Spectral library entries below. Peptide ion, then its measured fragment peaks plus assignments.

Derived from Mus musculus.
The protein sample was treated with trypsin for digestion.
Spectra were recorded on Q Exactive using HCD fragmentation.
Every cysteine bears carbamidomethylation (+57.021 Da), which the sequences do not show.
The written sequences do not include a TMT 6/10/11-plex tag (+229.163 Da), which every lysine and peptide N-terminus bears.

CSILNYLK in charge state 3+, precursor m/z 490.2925
376.2747(100) <y1+>;230.1696(72) <cleaved tag>;136.0753(70) <immonium Y>;590.3154(42) <b3+>;477.2318(42) <b2+>
817.4415(22) <b5+>;703.3983(20) <b4+>;562.3208(19) <a3+>;110.0713(17);248.1800(14)
390.1999(13) <b1+>;343.2532(10);652.4213(9) <y3+>;120.0806(8);572.3049(8) <b3-H2O+>
449.2370(7) <a2+>;377.2054(7);459.2209(7) <b2-H2O+>;375.2715(7);272.6588(6)
281.6639(6);173.1491(5);250.1180(5);175.1186(5);377.2386(5)
766.4639(5) <y4+>;119.0489(5);175.1560(5);346.1753(4);228.1336(4) <internal LN>
1033.1746(4);472.3076(4);249.1588(4);362.2044(4) <a1+>;524.3055(4)
336.1994(4);133.0427(4) <immonium C(cam)>;315.2579(3);258.3920(3);361.2094(3)
458.2825(3);473.2913(3);337.5472(3);225.1221(3);1034.0387(3)
665.3124(3);122.5785(3);136.6681(3);183.1125(3);331.2531(3)
459.5403(3);204.1355(3);165.3871(3);661.1400(3);229.1661(3)
661.5750(3);233.0916(3);204.2108(3);661.9440(3);433.2963(3)
313.2065(3);114.8285(3);359.2481(3) <y1-NH3+>;462.2572(3)
Match confidence: high, 99%

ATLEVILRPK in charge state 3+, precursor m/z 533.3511
230.1697(100) <cleaved tag>;473.3275(94) <y2+>;644.3799(68) <b4+>;743.4484(49) <b5+>;720.9589(47)
722.4633(42);248.1802(40);343.2535(32);376.2749(32) <y1+>;414.2906(29)
477.8357(27) <y6++>;433.2963(22);720.4592(22);612.4019(19) <y3-NH3+>;649.4221(18) <y9++>
856.5316(17) <b6+>;725.4865(16) <y4-NH3+>;110.0713(15);515.3381(15) <b3+>;810.4329(15)
301.2065(14) <b1+>;402.2543(13) <b2+>;504.3338(13);684.9398(12);620.8931(11)
102.0551(11) <immonium E>;315.2586(11);1283.7869(10);273.2117(10) <a1+>;563.3650(10) <b8++>
253.1653(10);115.0866(9);625.3539(9);120.0807(9);237.1675(9) <y2++>
386.2953(8);1289.7990(7);682.3757(7);575.3698(7);136.0753(7)
188.1593(7);1287.8073(7);676.4188(6);173.1492(6);616.3844(6) <a4+>
176.1592(6);713.4523(6);954.6617(6) <y6+>;712.4485(6);1281.7874(6)
1083.7126(6) <y7+>;524.3060(6);782.4382(6);112.0870(5) <immonium R-NH3>;855.5952(5) <y5+>
711.9495(5);715.4526(5) <a5+>;197.1281(5) <internal TL-H2O>;598.8990(5) <y8++>;187.1436(5) <internal TL-CO>
215.1384(5) <internal TL>;377.2378(5);969.6161(5) <b7+>;838.5695(4) <y5-NH3+>
Match confidence: high, 99%

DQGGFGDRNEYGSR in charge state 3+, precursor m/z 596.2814
175.1188(100) <y1+>;120.0808(68) <immonium F>;441.2141(45) <y7++>;230.1701(43) <cleaved tag>;587.2974(39) <b4+>
158.0923(35) <y1-NH3+>;482.2363(33) <y4+>;112.0872(30) <immonium R-NH3>;721.8216(28) <y13++>;345.1967(27) <b1+>
725.3204(27) <y6+>;136.0755(25) <immonium Y>;579.3226(25);906.4127(24) <b7+>;115.0867(24)
1036.4459(21) <y9-NH3+>;110.0714(20);376.2748(19);815.3514(19);639.3062(18)
653.3029(17) <b10++>;262.1502(17) <y2+>;1034.0236(16);248.1804(16);238.1181(16)
319.1709(15) <y3+>;792.8631(15);1033.2129(15);1031.5867(15);1030.7920(14)
1833.5612(13);809.3962(13);116.0707(12);337.5567(12);1837.3890(12)
244.0923(12) <internal NE>;136.6606(12);473.2551(12) <b2+>;336.6540(12);342.2128(12)
1835.4381(12);258.4066(11);458.1368(11);816.8582(11);815.8645(11)
454.2038(11);459.3276(11);791.3874(11) <b6+>;706.3701(11);273.2118(11)
229.1292(10);530.2766(10) <b3+>;713.3094(10) <y13-NH3++>;203.6291(10);1035.6278(10)
204.1957(10);101.0713(10) <immonium Q>;258.3825(10);165.3935(9);1831.6925(9)
1839.3330(9);204.1412(9);245.1243(9) <y2-NH3+>;136.6700(9)
Match confidence: high, 99%

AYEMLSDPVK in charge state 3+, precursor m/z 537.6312
593.3113(100) <b3+>;376.2746(93) <y1+>;230.1695(78) <cleaved tag>;572.3951(65) <y3+>;724.3514(58) <b4+>
475.3427(41) <y2+>;248.1800(36);286.7010(30) <y3++>;169.1330(25) <internal PV-CO>;104.0529(21) <immonium M>
301.2063(18) <b1+>;464.2693(18) <b2+>;120.0806(15);110.0712(15);565.3167(13) <a3+>
696.3561(12) <a4+>;187.0860(9);159.0911(8);217.1330(7);837.4348(7) <b5+>
273.2114(7) <a1+>;487.3066(6);197.1279(6) <internal PV>;1039.4933(6) <b7+>;916.6247(6)
185.0916(5) <internal DP-CO>;102.0550(5) <immonium E>;136.0752(5) <immonium Y>;459.3103(5);832.4746(5)
436.2745(5) <a2+>;588.3538(5);774.4541(4) <y5+>;919.6315(4);918.6316(4)
175.1184(4);173.1491(4);213.0863(4) <internal DP>;343.2531(4);687.4229(4) <y4+>
313.2428(4);221.6537(4);915.6242(3);188.1590(3);326.6959(3)
315.2586(3);471.3114(3);139.0862(3);229.1656(3);245.1282(3)
176.1591(3);183.1122(3);202.0969(3);735.4217(3);386.2586(3)
592.3073(3);523.3100(3);186.1523(3);489.3580(3);375.2712(3)
157.0603(3);731.5026(3);485.3278(3);330.2693(3)
Match confidence: high, 99%